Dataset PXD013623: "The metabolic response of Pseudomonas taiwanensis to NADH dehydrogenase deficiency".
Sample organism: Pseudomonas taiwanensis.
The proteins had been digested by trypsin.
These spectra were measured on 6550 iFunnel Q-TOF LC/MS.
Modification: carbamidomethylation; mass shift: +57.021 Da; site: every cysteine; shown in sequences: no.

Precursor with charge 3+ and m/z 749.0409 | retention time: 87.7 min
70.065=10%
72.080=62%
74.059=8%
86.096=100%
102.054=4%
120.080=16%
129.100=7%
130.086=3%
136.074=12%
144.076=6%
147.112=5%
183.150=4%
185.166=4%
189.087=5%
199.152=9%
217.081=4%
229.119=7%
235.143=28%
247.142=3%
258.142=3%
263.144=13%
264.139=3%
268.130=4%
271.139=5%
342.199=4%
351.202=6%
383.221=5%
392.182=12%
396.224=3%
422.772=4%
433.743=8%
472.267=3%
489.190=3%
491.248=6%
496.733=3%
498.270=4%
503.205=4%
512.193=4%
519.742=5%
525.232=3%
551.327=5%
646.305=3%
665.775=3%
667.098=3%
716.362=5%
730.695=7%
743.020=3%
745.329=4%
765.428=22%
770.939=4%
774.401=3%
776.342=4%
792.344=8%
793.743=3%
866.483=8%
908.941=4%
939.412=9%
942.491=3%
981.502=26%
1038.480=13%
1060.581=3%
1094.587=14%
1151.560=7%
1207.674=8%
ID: VYEVGEDFVLIDTPGLFGFK (fairly high)
PTMs: none
Calculated mass: 2244.1354 Da
Explained intensity: 76%
Source protein: 50S ribosome-binding GTPase (HU747_04750, A0ABR6V3X6)
Taxon: Pseudomonas taiwanensis
Fragment annotation: 86.096 (L/I immonium), 72.080 (V immonium), 235.143 (a2), 981.502 (y9), 765.428 (y7), 120.080 (F immonium), 1094.587 (y10), 1038.480 (b9), 263.144 (b2), 136.074 (Y immonium), 392.182 (b3), 70.065 (P immonium), 939.412 (b8), 433.743 (y8++), 1207.674 (y11), 792.344 (b7), 74.059 (y1++), 866.483 (y8), 1151.560 (b10), 229.119 (int. EV), 491.248 (b4), 351.202 (y3), 189.087 (int. DT-CO), 147.112 (y1), 383.221 (y7++), 498.270 (y4), 217.081 (int. DT), 102.054 (E immonium), 247.142 (int. FV), 130.086 (y1-NH3)